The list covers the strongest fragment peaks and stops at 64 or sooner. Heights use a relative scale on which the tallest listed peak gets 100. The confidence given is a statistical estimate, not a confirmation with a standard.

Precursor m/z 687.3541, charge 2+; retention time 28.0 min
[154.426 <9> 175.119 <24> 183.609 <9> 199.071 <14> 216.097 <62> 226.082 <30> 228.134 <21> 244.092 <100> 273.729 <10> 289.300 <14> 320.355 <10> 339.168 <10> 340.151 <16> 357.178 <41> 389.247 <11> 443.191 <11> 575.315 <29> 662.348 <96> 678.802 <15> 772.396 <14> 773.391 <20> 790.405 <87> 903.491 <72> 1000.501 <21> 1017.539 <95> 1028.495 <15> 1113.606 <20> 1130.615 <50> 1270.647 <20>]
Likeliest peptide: NELNLQSGETLR [very high, 99%]
Modified residues: none | Molecular formula: C56H96N18O22 | Calculated mass: 1372.6947 Da | Mass error: -0.7 ppm | Backbone bonds with an ion: 8 of 11 | Observed mass: 1372.694 Da | Residues the ladder does not order: N1-E2, G8-E9, T10-L11
Annotation:
* 175.119 = y1
* 216.097 = a2
* 226.082 = b2-H2O
* 228.134 = internal LN
* 244.092 = b2
* 339.168 = b3-H2O
* 340.151 = b3-NH3
* 357.178 = b3
* 389.247 = y3
* 575.315 = y5
* 662.348 = y6
* 772.396 = y7-H2O
* 790.405 = y7
* 903.491 = y8
* 1000.501 = y9-NH3
* 1017.539 = y9
* 1130.615 = y10

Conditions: Digest: trypsin. Recorded with HCD fragmentation (instrument: Q Exactive HF).